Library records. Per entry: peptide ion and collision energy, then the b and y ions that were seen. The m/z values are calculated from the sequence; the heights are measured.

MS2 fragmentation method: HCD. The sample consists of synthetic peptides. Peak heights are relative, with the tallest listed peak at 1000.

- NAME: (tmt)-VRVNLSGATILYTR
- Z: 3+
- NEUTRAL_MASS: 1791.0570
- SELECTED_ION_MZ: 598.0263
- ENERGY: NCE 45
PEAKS
[175.119, 1000] = y1
[564.340, 750] = b9(2+)
[513.817, 560] = b8(2+)
[552.314, 510] = y4
[981.536, 400] = y9
[478.298, 380] = b7(2+)
[894.504, 320] = y8
[439.230, 310] = y3
[243.174, 250] = b2(2+)
[1127.673, 250] = b9
[665.398, 240] = y5
[329.239, 220] = b1
[766.446, 220] = y6
[276.167, 180] = y2
[349.729, 180] = b4(2+)
[620.882, 130] = b10(2+)
[955.589, 130] = b7
[1026.626, 120] = b8
[449.787, 110] = b6(2+)
[837.483, 110] = y7
[698.451, 100] = b4
[1094.620, 100] = y10
[1208.663, 100] = y11
[1307.732, 60] = y12
[485.340, 50] = b2
[1240.757, 50] = b10
[584.408, 40] = b3
[809.480, 40] = b13(2+)
[406.271, 30] = b5(2+)
[677.424, 30] = b11(2+)
[732.420, 20] = y13(2+)
[811.535, 20] = b5
[292.708, 10] = b3(2+)

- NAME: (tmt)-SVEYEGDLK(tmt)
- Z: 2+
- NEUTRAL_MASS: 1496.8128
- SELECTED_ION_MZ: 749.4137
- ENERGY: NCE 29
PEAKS
[489.360, 1000] = y2
[1009.468, 980] = b7
[661.408, 290] = y4
[953.514, 290] = y6
[545.313, 280] = b3
[837.419, 260] = b5
[1082.557, 220] = y7
[416.271, 210] = b2
[317.202, 170] = b1
[376.276, 170] = y1
[790.451, 160] = y5
[1181.625, 150] = y8
[708.377, 140] = b4
[1122.552, 130] = b8
[894.441, 30] = b6
[604.387, 20] = y3

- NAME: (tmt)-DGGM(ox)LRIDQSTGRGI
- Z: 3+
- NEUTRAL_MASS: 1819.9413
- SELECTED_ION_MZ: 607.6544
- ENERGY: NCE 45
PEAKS
[718.384, 1000] = y7
[459.240, 570] = b3
[833.411, 480] = y8
[590.326, 390] = y6
[345.197, 360] = b1
[946.495, 260] = y9
[606.275, 240] = b4
[503.294, 220] = y5
[608.344, 220] = y11(2+)
[189.123, 200] = y2
[552.289, 170] = b8(2+)
[402.246, 150] = y4
[551.802, 150] = y10(2+)
[132.102, 100] = y1
[616.319, 40] = b9(2+)
[438.234, 30] = b6(2+)

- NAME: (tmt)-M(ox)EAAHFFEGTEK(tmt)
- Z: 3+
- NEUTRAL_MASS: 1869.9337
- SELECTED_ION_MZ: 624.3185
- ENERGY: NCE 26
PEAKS
[393.194, 1000] = b5(2+)
[466.729, 650] = b6(2+)
[663.387, 580] = y4
[604.784, 490] = b8(2+)
[792.430, 340] = y5
[540.263, 310] = b7(2+)
[939.498, 310] = y6
[648.322, 230] = b4
[505.318, 170] = y2
[376.276, 150] = y1
[606.366, 150] = y3
[633.295, 130] = b9(2+)
[785.381, 120] = b5
[1086.567, 90] = y7
[612.317, 80] = y8(2+)
[543.787, 50] = y7(2+)
[683.819, 40] = b10(2+)
[577.285, 30] = b3
[748.340, 30] = b11(2+)
[470.253, 20] = y6(2+)
[506.248, 20] = b2
[683.354, 20] = y10(2+)
[932.450, 20] = b6
[396.719, 10] = y5(2+)

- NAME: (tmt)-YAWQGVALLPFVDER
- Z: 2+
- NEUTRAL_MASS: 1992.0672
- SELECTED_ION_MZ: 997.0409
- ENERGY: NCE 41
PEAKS
[304.162, 1000] = y2
[464.271, 550] = b2
[393.234, 530] = b1
[175.119, 350] = y1
[835.430, 330] = b5
[1005.536, 320] = b7
[650.350, 230] = b3
[762.378, 220] = y6
[778.409, 220] = b4
[934.498, 220] = b6
[1215.673, 190] = y11
[1118.620, 180] = b8
[1059.583, 100] = y9
[1343.732, 90] = y12
[1600.848, 90] = y14
[875.462, 80] = y7
[1529.811, 60] = y13
[1231.704, 50] = b9
[419.188, 40] = y3
[1158.652, 40] = y10
[518.257, 20] = y4

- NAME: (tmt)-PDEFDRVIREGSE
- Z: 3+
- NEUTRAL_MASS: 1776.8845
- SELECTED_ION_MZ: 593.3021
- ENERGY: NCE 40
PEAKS
[442.250, 1000] = b2
[473.259, 844] = y8(2+)
[571.292, 729] = b3
[668.828, 646] = y11(2+)
[604.307, 531] = y10(2+)
[148.060, 406] = y1
[690.342, 406] = y6
[789.410, 385] = y7
[833.388, 385] = b5
[495.248, 302] = b6(2+)
[235.092, 219] = y2
[577.258, 219] = y5
[718.361, 188] = b4
[601.324, 156] = b8(2+)
[544.782, 125] = b7(2+)
[530.773, 94] = y9(2+)
[726.342, 83] = y12(2+)
[772.407, 52] = b11(2+)
[945.511, 42] = y8
[292.114, 21] = y3
[421.157, 21] = y4

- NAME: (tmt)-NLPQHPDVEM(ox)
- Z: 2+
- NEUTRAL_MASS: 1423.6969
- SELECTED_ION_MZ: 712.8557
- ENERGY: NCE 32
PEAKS
[819.467, 1000] = b5
[516.277, 930] = b7(2+)
[682.409, 910] = b4
[630.333, 530] = b9(2+)
[606.244, 520] = y5
[457.297, 480] = b2
[565.811, 370] = b8(2+)
[410.237, 250] = b5(2+)
[344.213, 150] = b1
[166.053, 110] = y1
[295.096, 70] = y2
[458.764, 50] = b6(2+)
[554.350, 50] = b3
[743.303, 50] = y6
[968.414, 50] = y8
[1031.547, 50] = b7
[1130.616, 40] = b8
[394.164, 30] = y3
[1259.658, 20] = b9
[509.191, 10] = y4

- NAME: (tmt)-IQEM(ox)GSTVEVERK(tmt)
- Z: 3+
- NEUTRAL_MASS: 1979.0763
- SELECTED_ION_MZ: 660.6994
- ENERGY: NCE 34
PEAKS
[266.692, 1000] = y2(2+)
[343.254, 1000] = b1
[380.748, 1000] = y4(2+)
[376.276, 500] = y1
[617.354, 500] = y9(2+)
[471.313, 250] = b2
[600.355, 250] = b3

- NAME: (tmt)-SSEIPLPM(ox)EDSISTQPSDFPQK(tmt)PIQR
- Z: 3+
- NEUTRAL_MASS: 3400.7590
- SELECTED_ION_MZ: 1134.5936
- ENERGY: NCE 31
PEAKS
[621.880, 1000] = y8(2+)
[856.498, 900] = b6
[646.361, 833] = b4
[771.435, 400] = y11(2+)
[1541.864, 400] = y11
[533.277, 333] = b3
[1029.563, 300] = y16(2+)
[513.314, 267] = y4
[548.345, 200] = y7(2+)
[1095.684, 200] = y7
[1242.752, 200] = y8
[1378.710, 167] = y22(2+)
[929.505, 133] = y14(2+)
[1273.642, 133] = y20(2+)
[175.119, 100] = y1
[885.989, 100] = y13(2+)
[1344.655, 100] = b10
[743.414, 67] = b5
[835.465, 67] = y12(2+)
[1087.076, 67] = y17(2+)
[317.202, 33] = b1
[435.790, 33] = y5(2+)
[679.393, 33] = y9(2+)
[986.047, 33] = y15(2+)
[1100.586, 33] = b8
[1431.688, 33] = b11
[1445.233, 33] = b22(2+)

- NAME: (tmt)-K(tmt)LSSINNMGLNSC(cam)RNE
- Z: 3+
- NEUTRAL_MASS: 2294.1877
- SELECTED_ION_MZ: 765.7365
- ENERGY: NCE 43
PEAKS
[437.792, 1000] = b4(2+)
[551.355, 980] = b6(2+)
[394.276, 870] = b3(2+)
[608.377, 720] = b7(2+)
[949.416, 460] = y8
[587.428, 450] = b1
[294.218, 370] = b1(2+)
[494.334, 300] = b5(2+)
[779.310, 290] = y6
[350.760, 260] = b2(2+)
[874.576, 190] = b4
[665.267, 180] = y5
[702.408, 180] = b9(2+)
[418.204, 140] = y3
[787.544, 140] = b3
[700.512, 120] = b2
[578.235, 110] = y4
[892.394, 110] = y7
[1080.456, 110] = y9
[1101.703, 100] = b6
[148.060, 90] = y1
[1308.542, 80] = y11
[673.897, 70] = b8(2+)
[1194.499, 70] = y10
[262.103, 50] = y2
[987.660, 50] = b5
[1215.746, 50] = b7